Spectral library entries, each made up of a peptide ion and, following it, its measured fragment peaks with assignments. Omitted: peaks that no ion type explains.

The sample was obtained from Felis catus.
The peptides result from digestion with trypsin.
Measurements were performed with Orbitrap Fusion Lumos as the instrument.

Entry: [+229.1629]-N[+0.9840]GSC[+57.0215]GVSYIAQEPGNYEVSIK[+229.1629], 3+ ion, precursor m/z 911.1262
136.075:68 Y immonium
200.101:12 int AQ
230.169:40 cleaved tag
269.123:26 int PGN
376.273:82 y1
489.357:26 y2
561.226:17 int PGNYE
576.387:98 y3
618.340:19 y9^2+
649.276:17 b4
675.455:69 y4
706.296:51 b5
777.370:19 a6
804.495:51 y5
805.363:60 b6
874.384:76 b7-H2O
892.394:81 b7
967.557:23 y6
1027.461:24 a8
1037.445:28 b8-H2O
1055.455:93 b8
1168.539:42 b9
1235.668:100 y9
1239.573:27 b10
1367.630:13 b11
How sure: 98%

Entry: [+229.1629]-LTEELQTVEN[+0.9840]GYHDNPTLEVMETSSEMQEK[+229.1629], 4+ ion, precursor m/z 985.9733
104.052:10 M immonium
230.169:24 cleaved tag
261.089:13 int ME
343.254:10 b1
376.275:61 y1
505.317:59 y2
616.349:16 y3-NH3
633.375:54 y3
702.384:48 b4
764.415:55 y4
815.470:28 b5
893.457:24 y5
930.444:19 b14^2+
943.527:22 b6
978.960:10 b15-NH3^2+
980.488:28 y6
1026.562:13 b7-H2O
1044.572:15 b7
1067.522:19 y7
1077.509:35 b17-H2O^2+
1086.514:22 b17^2+
1134.553:19 b18-NH3^2+
1143.060:12 b18^2+
1168.565:18 y8
1198.572:10 b19-H2O^2+
1207.575:43 b19^2+
1208.077:100 b19^2+ isotope
1257.110:13 b20^2+
1257.612:32 b20^2+ isotope
1272.682:17 b9
1297.611:11 y9
How sure: 90%